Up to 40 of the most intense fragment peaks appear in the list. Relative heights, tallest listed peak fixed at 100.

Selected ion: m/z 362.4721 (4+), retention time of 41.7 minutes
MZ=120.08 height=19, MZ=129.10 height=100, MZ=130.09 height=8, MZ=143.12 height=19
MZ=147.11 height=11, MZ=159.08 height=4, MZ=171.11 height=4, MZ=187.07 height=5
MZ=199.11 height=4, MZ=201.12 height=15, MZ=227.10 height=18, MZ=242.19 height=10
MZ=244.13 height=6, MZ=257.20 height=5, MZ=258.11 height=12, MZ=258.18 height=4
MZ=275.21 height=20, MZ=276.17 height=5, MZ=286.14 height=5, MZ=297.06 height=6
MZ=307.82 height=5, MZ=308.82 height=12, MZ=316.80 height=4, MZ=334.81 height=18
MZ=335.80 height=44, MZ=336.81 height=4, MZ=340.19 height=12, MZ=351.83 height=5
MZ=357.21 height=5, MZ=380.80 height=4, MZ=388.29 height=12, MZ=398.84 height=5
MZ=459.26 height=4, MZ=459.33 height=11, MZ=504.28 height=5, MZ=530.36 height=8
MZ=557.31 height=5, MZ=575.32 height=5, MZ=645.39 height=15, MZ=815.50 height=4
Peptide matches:
1. KDLFKAVDAALKK: confident
Elemental formula: C67H115N17O18
Precursor error: -0.9 ppm
Matched intensity: 61%
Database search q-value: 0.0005
From protein: Kininogen-1 (KNG1, P01042)
Position in protein: 31-43
Species: Homo sapiens
Measured neutral mass: 1445.859 Da
Stretches of unproven order: K1-D2, A6-V7
Peaks accounted for: 129.10 [y1-H2O], 275.21 [y2], 120.08 [imm(F)], 227.10 [b2-NH3], 645.39 [y6], 258.11 [internal DAA], 340.19 [b3-NH3], 388.29 [y3], 147.11 [y1], 459.33 [y4], 130.09 [y1-NH3], 530.36 [y5], 244.13 [b2], 286.14 [internal AVD], 504.28 [b4], 257.20 [y2-H2O], 357.21 [b3], 815.50 [y8], 459.26 [b8 2+], 258.18 [y2-NH3]

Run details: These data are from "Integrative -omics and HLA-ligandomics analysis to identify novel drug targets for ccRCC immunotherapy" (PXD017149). The sample under study is from Homo sapiens. Protease digestion: not performed. MS/MS on LTQ Orbitrap, fragmentation by HCD.